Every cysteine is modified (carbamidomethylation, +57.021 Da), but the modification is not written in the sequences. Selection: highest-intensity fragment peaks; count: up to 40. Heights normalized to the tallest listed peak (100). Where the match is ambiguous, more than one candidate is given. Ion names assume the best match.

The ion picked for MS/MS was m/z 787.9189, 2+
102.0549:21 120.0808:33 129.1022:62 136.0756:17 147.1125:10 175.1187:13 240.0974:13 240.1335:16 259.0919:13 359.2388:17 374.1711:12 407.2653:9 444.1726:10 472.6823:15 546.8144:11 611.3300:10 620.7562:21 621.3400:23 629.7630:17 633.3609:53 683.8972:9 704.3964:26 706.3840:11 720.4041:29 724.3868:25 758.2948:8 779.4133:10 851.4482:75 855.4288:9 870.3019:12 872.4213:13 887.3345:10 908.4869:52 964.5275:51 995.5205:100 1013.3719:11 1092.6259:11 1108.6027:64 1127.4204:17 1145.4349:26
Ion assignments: 175.12 y1 +R, 359.24 y3 +LA, 621.34 y5 +FD, 720.40 y6 +V, 851.45 y7 +M, 964.53 y8 +L, 1092.63 y9 +K, 546.81 y9^2+, 611.33 y10^2+ +E, 724.39 b6, 855.43 b7 +M, 706.38 b6-H2O, 102.05 immonium E, 120.08 immonium F
Potential peptides:
1. [Gln->pyro-Glu]-QLEEKLMVFDLAR	high
Molecular formula: C71H115N17O21S
Monoisotopic mass: 1573.8174 Da
Intensity explained: 35%
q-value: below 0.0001
Observed mass: 1573.823 Da
Stretches of unproven order: Q1-E3, F9-D10, L11-A12

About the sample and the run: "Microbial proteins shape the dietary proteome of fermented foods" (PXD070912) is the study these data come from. Recorded for this sample: material: tempeh; extract: SDS lysate, S-Trap tryptic peptides. Proteins were cut into peptides with trypsin. Instrument = Orbitrap Exploris 480; fragmentation = HCD.